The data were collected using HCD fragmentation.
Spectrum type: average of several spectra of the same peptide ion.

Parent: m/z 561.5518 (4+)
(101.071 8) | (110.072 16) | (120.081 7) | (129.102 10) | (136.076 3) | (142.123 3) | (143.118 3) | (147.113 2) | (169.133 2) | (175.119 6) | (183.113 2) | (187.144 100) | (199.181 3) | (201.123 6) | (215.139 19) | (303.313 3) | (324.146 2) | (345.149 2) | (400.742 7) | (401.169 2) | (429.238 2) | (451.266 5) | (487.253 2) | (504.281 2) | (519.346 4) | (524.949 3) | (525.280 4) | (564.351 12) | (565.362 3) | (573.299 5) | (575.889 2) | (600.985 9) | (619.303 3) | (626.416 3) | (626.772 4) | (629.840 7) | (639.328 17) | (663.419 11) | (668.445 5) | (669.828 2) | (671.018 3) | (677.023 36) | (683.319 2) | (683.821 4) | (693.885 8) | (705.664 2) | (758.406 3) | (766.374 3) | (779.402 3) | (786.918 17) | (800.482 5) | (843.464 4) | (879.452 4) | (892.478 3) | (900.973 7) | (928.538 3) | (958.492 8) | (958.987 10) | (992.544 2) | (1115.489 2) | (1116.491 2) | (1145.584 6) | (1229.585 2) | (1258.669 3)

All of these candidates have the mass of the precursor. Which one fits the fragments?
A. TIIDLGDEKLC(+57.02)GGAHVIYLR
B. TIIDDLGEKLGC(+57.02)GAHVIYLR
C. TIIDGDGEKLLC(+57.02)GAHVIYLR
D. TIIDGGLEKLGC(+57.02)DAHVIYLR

Chosen: B (TIIDDLGEKLGC(+57.02)GAHVIYLR).

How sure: very strong, 99%
Fragment ions: 110.072 (Imm-H), 136.076 (Imm-Y), 175.119 (y1), 187.144 (a2), 215.139 (b2), 400.742 (y6++), 401.169 (int. DDLG), 451.266 (y3), 524.949 (y14+++), 525.280 (y14+++ iso1), 564.351 (y4), 565.362 (y4 iso1), 573.299 (y10++), 600.985 (y16+++), 629.840 (y11++), 639.328 (y17+++), 663.419 (y5), 677.023 (y18+++), 693.885 (y12++), 758.406 (y13++), 786.918 (y14++), 800.482 (y6), 843.464 (y15++), 900.973 (y16++), 928.538 (y8), 958.492 (y17++), 958.987 (y17++ iso1), 1145.584 (y10), 1258.669 (y11)